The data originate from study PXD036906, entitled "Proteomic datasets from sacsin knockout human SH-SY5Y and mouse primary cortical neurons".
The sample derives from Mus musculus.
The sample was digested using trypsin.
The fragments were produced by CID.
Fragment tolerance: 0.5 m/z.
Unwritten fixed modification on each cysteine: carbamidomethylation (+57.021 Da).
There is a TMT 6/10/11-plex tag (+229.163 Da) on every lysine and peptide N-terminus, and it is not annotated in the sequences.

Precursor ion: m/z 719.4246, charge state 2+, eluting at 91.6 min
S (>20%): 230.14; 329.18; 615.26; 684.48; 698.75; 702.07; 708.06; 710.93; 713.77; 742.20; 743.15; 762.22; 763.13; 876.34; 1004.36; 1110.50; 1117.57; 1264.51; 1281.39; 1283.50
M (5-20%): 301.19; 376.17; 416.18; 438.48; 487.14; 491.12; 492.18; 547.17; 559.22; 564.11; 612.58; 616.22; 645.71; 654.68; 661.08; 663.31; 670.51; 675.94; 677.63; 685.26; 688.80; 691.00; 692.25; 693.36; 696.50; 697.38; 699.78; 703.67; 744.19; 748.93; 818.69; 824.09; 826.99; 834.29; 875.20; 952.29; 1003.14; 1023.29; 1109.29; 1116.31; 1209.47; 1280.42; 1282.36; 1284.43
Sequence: VSAQFLQLFR
Probability: 0.99
Chemical formula: C65[13C]4H109N16[15N]O16
Mass error: +0.3 ppm
Backbone bonds with an ion: 6 of 9
Source protein: Methionine--tRNA ligase, mitochondrial (Mars2, Q499X9)
Location: 110-119
Taxon: Mus musculus
Observed mass: 1436.835 Da
Order not fixed by the main ion series: Q7-R10
Fragment matches: 301.19 is a1 | 329.18 is b1 | 416.18 is b2 | 487.14 is b3 | 615.26 is b4 | 616.22 is b4 M+1 | 762.22 is b5 | 875.20 is b6 | 1109.29 is y9